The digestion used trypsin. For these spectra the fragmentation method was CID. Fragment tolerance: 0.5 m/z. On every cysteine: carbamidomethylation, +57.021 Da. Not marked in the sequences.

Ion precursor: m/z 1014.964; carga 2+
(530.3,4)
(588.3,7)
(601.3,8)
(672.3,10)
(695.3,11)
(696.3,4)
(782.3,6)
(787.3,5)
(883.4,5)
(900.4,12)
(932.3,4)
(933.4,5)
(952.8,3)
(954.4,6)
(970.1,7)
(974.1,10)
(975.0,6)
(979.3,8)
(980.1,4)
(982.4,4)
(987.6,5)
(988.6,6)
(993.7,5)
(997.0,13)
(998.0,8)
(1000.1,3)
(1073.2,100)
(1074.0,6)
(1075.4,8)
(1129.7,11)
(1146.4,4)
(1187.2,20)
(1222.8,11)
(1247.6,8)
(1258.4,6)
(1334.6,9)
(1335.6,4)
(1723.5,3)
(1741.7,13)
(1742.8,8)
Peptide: DVPSSTGTCGLATSPFYPTA
Certainty: highly likely, 90%
Mods: only the fixed ones
Elemental formula: C88H133N21O32S
Calculated monoisotopic mass: 2027.9146 Da
Intensity explained: 22%
Bond coverage: 5 of 19
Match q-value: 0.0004
Stretches of unproven order: D1-L11, P15-Y17, P18-A20
Fragment matches:
(530.3,4) [n/a]
(588.3,7) [n/a]
(601.3,8) [n/a]
(672.3,10) [n/a]
(695.3,11) [y6]
(696.3,4) [y6 iso1]
(782.3,6) [y7]
(787.3,5) [n/a]
(883.4,5) [y8]
(900.4,12) [n/a]
(932.3,4) [n/a]
(933.4,5) [n/a]
(952.8,3) [n/a]
(954.4,6) [y9]
(970.1,7) [n/a]
(974.1,10) [n/a]
(975.0,6) [n/a]
(979.3,8) [n/a]
(980.1,4) [n/a]
(982.4,4) [n/a]
(987.6,5) [n/a]
(988.6,6) [n/a]
(993.7,5) [n/a]
(997.0,13) [n/a]
(998.0,8) [n/a]
(1000.1,3) [n/a]
(1073.2,100) [n/a]
(1074.0,6) [n/a]
(1075.4,8) [b11]
(1129.7,11) [n/a]
(1146.4,4) [b12]
(1187.2,20) [n/a]
(1222.8,11) [n/a]
(1247.6,8) [b13]
(1258.4,6) [n/a]
(1334.6,9) [b14]
(1335.6,4) [b14 iso1]
(1723.5,3) [n/a]
(1741.7,13) [b17]
(1742.8,8) [b17 iso1]